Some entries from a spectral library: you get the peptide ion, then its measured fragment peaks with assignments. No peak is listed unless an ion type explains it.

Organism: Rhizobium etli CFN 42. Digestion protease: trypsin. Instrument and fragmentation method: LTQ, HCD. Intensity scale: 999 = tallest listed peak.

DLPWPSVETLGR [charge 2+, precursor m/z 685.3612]
159.092	47	Imm-W
175.120	34	y1+
185.093	10	internal-PS
201.124	96	a2+
229.119	45	b2+
232.141	12	y2+
256.146	245	internal-PW-CO
284.141	327	internal-PW
326.173	76	b3+
429.740	84	y8++
446.274	21	y4+
484.257	15	a4+
512.254	13	b4+
514.264	10	y9-NH3++
522.779	26	y9++
571.307	58	y10++
575.318	22	y5+
674.386	14	y6+
676.847	24	parent-NH3++
761.419	54	y7+
795.411	12	b7+
840.465	16	y8-H2O+
841.453	13	y8-NH3+
858.471	999	y8+
1044.554	61	y9+
1141.604	105	y10+
Estimated confidence: 0.99

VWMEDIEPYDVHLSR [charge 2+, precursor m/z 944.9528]
159.093	46	Imm-W
175.120	41	y1+
201.124	22	internal-LS
229.119	17	internal-DI
233.097	13	internal-ME-CO
243.135	11	internal-IE
245.078	20	internal-ED
258.161	175	a2+
261.092	49	internal-ME
262.152	57	y2+
286.156	462	b2+
290.134	37	internal-WM-CO
318.129	39	internal-WM
358.163	33	internal-EDI
375.237	48	y3+
376.119	135	internal-MED
376.151	11	internal-PYD
417.198	56	b3+
447.171	46	internal-WME
489.204	34	internal-MEDI
493.759	28	y8++
495.272	16	y4-NH3+
512.297	97	y4+
518.245	11	a4+
546.241	31	b4+
549.274	18	y9-H2O++
562.200	66	internal-WMED
611.365	228	y5+
612.284	11	internal-PYDVH
643.257	21	b5-H2O+
661.268	70	b5+
725.366	15	internal-PYDVHL
726.393	50	y6+
728.346	12	y12-NH3++
746.359	17	a6+
774.353	29	b6+
802.376	11	y13++
889.457	34	y7+
903.395	21	b7+
968.498	25	y8-H2O+
969.488	37	y8-NH3+
986.510	999	y8+
1097.543	80	y9-H2O+
1115.553	476	y9+
1210.637	13	y10-H2O+
1228.638	233	y10+
1325.659	12	y11-H2O+
1326.643	24	y11-NH3+
1343.666	240	y11+
1454.699	38	y12-H2O+
1472.709	218	y12+
1585.738	12	y13-H2O+
1586.731	13	y13-NH3+
1603.749	225	y13+
Estimated confidence: 0.99

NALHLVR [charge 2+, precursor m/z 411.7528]
110.072	183	Imm-H
158.093	492	a2+
169.062	37	b2-NH3+
175.120	488	y1+
186.088	293	b2+
223.156	57	internal-LH-CO
251.151	191	internal-LH
262.670	579	y4++
274.189	155	y2+
281.163	33	b3-H2O+
282.147	43	b3-NH3+
299.173	115	b3+
319.212	204	y5++
322.189	384	internal-ALH
354.731	98	y6++
364.236	56	internal-LHL
370.247	26	y3-NH3+
387.273	564	y3+
403.240	121	parent-NH3++
408.239	23	a4+
419.206	24	b4-NH3+
436.231	42	b4+
507.306	74	y4-NH3+
524.333	999	y4+
549.318	27	b5+
637.417	514	y5+
708.455	99	y6+
Estimated confidence: 0.99

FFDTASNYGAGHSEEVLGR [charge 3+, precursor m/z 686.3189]
110.072	30	Imm-H
120.082	999	Imm-F
136.076	32	Imm-Y
175.120	117	y1+
199.072	28	internal-DT-H2O
202.083	32	internal-SN
217.083	62	internal-DT
232.141	87	y2+
263.104	53	internal-FD
267.151	876	a2+
270.110	85	internal-DTA-H2O
288.121	22	internal-DTA
295.145	183	b2+
345.226	93	y3+
346.142	30	internal-FDT-H2O
364.152	37	internal-FDT
410.173	124	b3+
444.295	64	y4+
463.740	44	y8++
492.251	45	y9++
493.209	23	b4-H2O+
511.221	25	b4+
527.773	46	y10++
547.273	22	y11-H2O++
556.281	121	y11++
573.339	58	y5+
582.262	26	b5+
637.813	166	y12++
694.833	133	y13++
702.384	63	y6+
729.343	40	y14-H2O++
729.842	68	y14-NH3++
738.351	358	y14++
764.864	37	y15-H2O++
765.362	39	y15-NH3++
773.869	199	y15++
789.414	230	y7+
815.389	46	y16-H2O++
815.884	56	y16-NH3++
824.393	259	y16++
872.903	150	y17-H2O++
873.398	223	y17-NH3++
881.907	490	y17++
926.474	136	y8+
946.433	41	y18-H2O++
955.443	105	y18++
983.495	313	y9+
1054.532	134	y10+
1111.554	439	y11+
1274.620	141	y12+
1388.667	64	y13+
1475.689	42	y14+
Estimated confidence: 0.99